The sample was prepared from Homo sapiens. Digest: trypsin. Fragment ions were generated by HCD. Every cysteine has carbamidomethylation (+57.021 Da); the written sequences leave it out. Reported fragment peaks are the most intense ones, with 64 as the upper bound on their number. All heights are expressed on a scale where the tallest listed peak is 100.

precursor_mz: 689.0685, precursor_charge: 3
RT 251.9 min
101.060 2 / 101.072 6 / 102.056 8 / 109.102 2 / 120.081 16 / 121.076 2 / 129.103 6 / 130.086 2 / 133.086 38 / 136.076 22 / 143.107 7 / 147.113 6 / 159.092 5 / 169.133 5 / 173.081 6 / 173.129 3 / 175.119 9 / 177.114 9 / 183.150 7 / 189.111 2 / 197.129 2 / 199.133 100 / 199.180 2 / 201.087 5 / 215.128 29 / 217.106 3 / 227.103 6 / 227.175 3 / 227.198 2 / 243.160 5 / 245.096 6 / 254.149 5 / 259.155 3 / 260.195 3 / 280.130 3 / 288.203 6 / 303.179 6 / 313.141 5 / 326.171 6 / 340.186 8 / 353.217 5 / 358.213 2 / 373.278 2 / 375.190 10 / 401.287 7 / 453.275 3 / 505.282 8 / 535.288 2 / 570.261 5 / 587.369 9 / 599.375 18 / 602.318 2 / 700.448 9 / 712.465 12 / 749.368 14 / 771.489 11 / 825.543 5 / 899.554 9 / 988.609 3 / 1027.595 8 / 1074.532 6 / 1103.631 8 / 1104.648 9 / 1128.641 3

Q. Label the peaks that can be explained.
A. 175.119: y1, 288.203: y2, 401.287: y3, 587.369: y4, 700.448: y5, 771.489: y6, 899.554: y7, 1027.595: y8, 1128.641: y9, 201.087: b2, 280.130: b3-H2O, 535.288: b6-H2O, 102.056: a1, 101.072: immonium Q, 159.092: immonium W

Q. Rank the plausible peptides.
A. {"EAPVGVLASLTQQALWLLR": 0.99}

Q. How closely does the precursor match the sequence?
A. Theory gives m/z 689.0650; the error is then +5.1 ppm.